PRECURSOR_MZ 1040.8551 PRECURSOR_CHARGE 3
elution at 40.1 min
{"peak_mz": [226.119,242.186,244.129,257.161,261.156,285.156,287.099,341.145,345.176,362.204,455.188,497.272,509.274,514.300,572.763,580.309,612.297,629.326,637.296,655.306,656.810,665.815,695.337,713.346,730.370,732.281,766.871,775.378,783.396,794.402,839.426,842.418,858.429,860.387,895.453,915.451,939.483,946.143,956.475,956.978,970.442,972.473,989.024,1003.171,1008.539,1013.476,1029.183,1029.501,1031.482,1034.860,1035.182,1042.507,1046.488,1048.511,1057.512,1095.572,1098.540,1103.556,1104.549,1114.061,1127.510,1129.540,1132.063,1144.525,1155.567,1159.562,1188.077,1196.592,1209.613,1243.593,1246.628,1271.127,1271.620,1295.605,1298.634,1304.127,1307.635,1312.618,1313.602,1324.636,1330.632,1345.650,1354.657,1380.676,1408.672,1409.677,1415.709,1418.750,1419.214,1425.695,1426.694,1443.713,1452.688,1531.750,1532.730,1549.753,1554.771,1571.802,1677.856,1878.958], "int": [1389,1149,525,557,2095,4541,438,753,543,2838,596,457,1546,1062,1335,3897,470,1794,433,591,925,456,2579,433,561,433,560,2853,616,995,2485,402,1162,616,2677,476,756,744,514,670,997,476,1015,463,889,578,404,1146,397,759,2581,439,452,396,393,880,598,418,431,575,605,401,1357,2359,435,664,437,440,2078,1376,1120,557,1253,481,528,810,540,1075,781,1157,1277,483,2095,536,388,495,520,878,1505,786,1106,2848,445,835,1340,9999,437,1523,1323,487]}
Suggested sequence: NGLKTDTQGGGDVSIKPQDNSITVDAFTNK (confident)
Modified residues: none | Calculated mass: 3119.5371 Da | Share of listed intensity explained: 86% | Bond coverage: 26 of 29 | Protein match: Conserved membrane protein (FRAAL5770, Q0RDR4) | Neutral mass: 3119.543 Da | Order not shown by the fragments: N1-L3, N29-K30
Ions assigned:
226.119  internal-PQ
242.186  internal-LK
244.129  y2-NH3
257.161  a3
261.156  y2
285.156  b3
287.099  internal-GGGD
341.145  internal-PQD
345.176  y3-NH3
362.204  y3
455.188  internal-PQDN
497.272  b5-NH3
509.274  y4
514.300  b5
572.763  b12^2+
580.309  y5
612.297  b6-NH3
629.326  b6
655.306  internal-PQDNSI
656.810  b14-H2O^2+
665.815  b14^2+
695.337  y6
713.346  b7-NH3
730.370  b7
766.871  y14-NH3^2+
775.378  y14^2+
794.402  y7
839.426  y15^2+
858.429  b8
895.453  y8
915.451  b9
939.483  y17^2+
946.143  y27^3+
956.475  b19^2+
956.978  b19^2+ M+1
972.473  b10
989.024  y18^2+
1008.539  y9
1029.501  b11
1034.860  parent-H2O^3+
1035.182  parent-NH3^3+
1048.511  b21-NH3^2+
1095.572  y10
1103.556  y21^2+
1104.549  b22-H2O^2+
1127.510  b12-NH3
1132.063  y22^2+
1144.525  b12
1155.567  b23-NH3^2+
1209.613  y11
1243.593  b13
1246.628  y24^2+
1271.127  b25^2+
1271.620  b25^2+ M+1
1295.605  y25-NH3^2+
1304.127  y25^2+
1312.618  b14-H2O
1313.602  b14-NH3
1324.636  y12
1330.632  b14
1345.650  y26-H2O^2+
1354.657  y26^2+
1415.709  a15
1425.695  b15-H2O
1426.694  b15-NH3
1443.713  b15
1452.688  y13
1531.750  y14-H2O
1532.730  y14-NH3
1549.753  y14
1554.771  b16-NH3
1571.802  b16
1677.856  y15

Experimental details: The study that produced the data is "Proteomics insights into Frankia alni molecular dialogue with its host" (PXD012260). Sample origin: Frankia alni ACN14a. Sample conditions: strain: ACN14a. Proteins were cut into peptides with trypsin. Instrument: Q Exactive.